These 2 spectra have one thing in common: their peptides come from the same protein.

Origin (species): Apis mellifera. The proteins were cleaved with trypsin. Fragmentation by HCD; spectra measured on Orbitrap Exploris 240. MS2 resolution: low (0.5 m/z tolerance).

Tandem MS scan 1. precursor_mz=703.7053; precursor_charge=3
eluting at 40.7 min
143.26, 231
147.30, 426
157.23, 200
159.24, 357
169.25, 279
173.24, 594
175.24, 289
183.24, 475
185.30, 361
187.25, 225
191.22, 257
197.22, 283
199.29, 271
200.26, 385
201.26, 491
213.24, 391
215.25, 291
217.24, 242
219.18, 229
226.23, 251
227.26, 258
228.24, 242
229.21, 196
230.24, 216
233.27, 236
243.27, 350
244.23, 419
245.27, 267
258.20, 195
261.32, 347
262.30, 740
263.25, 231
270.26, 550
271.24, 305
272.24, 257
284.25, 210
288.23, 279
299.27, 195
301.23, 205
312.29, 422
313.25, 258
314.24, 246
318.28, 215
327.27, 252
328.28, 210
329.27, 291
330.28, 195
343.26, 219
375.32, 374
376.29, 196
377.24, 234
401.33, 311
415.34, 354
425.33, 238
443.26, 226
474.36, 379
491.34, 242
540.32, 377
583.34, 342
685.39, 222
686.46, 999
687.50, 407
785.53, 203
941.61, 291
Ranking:
1. LSSMAQALQTHGVVPDVIDK (confidence 99%)
Fragment matches:
- y1, 147.30
- y2, 262.30
- y3, 375.32
- y4, 474.36
- y6, 686.46
- y7, 785.53
- y9, 941.61
- b2, 201.26
- b3, 288.23
- b2-H2O, 183.24
- b3-H2O, 270.26
- b4-H2O, 401.33
- a2, 173.24
- y6 isotope, 687.50

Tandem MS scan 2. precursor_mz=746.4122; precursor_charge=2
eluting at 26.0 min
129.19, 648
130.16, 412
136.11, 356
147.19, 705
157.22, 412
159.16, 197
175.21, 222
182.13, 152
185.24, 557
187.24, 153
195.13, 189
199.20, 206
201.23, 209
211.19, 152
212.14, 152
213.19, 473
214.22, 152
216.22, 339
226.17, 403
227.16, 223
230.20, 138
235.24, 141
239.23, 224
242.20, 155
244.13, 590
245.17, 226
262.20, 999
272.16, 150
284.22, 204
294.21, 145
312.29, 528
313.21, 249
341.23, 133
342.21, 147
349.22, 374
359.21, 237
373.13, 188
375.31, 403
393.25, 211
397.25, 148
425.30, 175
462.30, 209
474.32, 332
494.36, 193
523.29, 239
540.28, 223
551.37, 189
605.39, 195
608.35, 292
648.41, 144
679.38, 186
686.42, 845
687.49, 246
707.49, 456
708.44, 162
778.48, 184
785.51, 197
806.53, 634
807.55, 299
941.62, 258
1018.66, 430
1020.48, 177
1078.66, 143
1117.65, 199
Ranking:
1. ALQTHGVVPDVIDK (confidence 99%)
Fragment matches:
- y1, 147.19
- y2, 262.20
- y3, 375.31
- y4, 474.32
- y6, 686.42
- y7, 785.51
- y7++, 393.25
- y9, 941.62
- y10, 1078.66
- b2, 185.24
- b3, 313.21
- b5, 551.37
- b6, 608.35
- b7, 707.49
- b8, 806.53
- b10, 1018.66
- b11, 1117.65
- y1-H2O, 129.19
- b4-NH3, 397.25
- a2, 157.22
- a5, 523.29
- y6 isotope, 687.49
- b7 isotope, 708.44
- b8 isotope, 807.55

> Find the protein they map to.
Protein D2 isoform X1 (408516, A0A7M7IWK8).

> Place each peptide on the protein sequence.
LSSMAQALQTHGVVPDVIDK (29-48), ALQTHGVVPDVIDK (35-48).

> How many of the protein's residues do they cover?
Together they cover 20 out of 213 residues (9%).